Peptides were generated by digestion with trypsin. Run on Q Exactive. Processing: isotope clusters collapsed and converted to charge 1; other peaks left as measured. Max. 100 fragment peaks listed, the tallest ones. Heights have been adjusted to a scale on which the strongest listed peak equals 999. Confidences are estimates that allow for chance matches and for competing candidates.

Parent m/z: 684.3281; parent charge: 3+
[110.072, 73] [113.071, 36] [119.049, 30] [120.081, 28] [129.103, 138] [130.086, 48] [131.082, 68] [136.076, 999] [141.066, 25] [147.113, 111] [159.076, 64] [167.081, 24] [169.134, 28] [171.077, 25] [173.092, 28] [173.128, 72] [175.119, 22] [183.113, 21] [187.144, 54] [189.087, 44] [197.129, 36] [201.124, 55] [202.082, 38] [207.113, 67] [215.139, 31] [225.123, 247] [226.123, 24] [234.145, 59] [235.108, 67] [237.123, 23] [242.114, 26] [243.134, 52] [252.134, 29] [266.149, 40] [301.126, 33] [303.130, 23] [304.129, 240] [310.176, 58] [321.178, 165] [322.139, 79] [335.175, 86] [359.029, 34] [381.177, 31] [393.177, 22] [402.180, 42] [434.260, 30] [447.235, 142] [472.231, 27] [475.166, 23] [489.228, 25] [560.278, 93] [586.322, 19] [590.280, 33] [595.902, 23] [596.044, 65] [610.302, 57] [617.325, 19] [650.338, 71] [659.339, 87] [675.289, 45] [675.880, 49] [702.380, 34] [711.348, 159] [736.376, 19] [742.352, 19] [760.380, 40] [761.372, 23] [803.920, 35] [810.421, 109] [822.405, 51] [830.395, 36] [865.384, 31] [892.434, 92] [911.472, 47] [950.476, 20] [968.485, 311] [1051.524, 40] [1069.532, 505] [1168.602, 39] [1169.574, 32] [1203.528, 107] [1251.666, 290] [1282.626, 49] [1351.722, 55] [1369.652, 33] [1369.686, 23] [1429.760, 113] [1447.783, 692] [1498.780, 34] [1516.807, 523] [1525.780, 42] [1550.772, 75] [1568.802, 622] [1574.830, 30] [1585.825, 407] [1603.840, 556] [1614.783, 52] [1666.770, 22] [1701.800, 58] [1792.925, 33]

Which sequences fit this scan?
1. GTYATSTSNVTGTVTYHYK	0.99

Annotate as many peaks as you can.
147.113 y1, 310.176 y2, 447.235 y3, 610.302 y4, 711.348 y5, 810.421 y6, 968.485 y8, 1069.532 y9, 1168.602 y10, 1369.686 y12, 159.076 b2, 322.139 b3, 393.177 b4, 129.103 y1-H2O, 130.086 y1-NH3, 950.476 y8-H2O, 1051.524 y9-H2O, 141.066 b2-H2O, 304.129 b3-H2O, 131.082 a2, 303.130 internal TSN, 402.180 internal TYH, 110.072 imm(H), 136.076 imm(Y)